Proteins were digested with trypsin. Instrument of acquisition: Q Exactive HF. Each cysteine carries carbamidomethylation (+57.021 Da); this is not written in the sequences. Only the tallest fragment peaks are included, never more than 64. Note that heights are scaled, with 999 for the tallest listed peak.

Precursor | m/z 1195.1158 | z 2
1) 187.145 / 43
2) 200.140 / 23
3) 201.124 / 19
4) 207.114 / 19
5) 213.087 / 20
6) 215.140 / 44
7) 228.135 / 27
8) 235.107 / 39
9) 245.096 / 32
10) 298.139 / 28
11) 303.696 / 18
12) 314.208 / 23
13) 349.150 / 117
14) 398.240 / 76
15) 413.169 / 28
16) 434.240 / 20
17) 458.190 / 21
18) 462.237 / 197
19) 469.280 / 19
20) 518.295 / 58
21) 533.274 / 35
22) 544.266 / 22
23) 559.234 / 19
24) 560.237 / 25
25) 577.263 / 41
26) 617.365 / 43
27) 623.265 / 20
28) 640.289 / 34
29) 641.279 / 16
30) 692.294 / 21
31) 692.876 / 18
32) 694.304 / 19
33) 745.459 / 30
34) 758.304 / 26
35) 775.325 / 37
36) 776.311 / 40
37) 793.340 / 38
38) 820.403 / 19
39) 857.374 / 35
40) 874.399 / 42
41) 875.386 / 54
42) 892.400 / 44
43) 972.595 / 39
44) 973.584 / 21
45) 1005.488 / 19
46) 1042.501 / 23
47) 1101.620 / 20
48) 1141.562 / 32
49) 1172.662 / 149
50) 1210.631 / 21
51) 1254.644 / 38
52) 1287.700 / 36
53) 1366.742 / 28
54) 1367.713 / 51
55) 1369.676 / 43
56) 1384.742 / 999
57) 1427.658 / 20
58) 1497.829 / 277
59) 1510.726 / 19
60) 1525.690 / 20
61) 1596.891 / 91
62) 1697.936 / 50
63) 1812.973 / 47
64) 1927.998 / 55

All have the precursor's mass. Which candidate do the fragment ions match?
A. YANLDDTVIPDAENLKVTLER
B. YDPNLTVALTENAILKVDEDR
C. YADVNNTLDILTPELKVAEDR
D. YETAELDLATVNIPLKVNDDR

Result: A, YANLDDTVIPDAENLKVTLER.

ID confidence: 0.99
Peak annotations: 518.295 is y4, 617.365 is y5, 745.459 is y6, 972.595 is y8, 1101.620 is y9, 1172.662 is y10, 1287.700 is y11, 1384.742 is y12, 692.876 is y12++, 1497.829 is y13, 1596.891 is y14, 1697.936 is y15, 1812.973 is y16, 1927.998 is y17, 235.107 is b2, 349.150 is b3, 462.237 is b4, 577.263 is b5, 692.294 is b6, 793.340 is b7, 892.400 is b8, 1005.488 is b9, 1366.742 is y12-H2O, 1367.713 is y12-NH3, 560.237 is b5-NH3, 775.325 is b7-H2O, 776.311 is b7-NH3, 874.399 is b8-H2O, 875.386 is b8-NH3, 207.114 is a2, 434.240 is a4, 187.145 is internal-TL-CO, 200.140 is internal-NL-CO, 201.124 is internal-TV, 213.087 is internal-PD, 215.140 is internal-TL, 228.135 is internal-NL, 314.208 is internal-TVI, 413.169 is internal-PDAE, 458.190 is internal-NLDD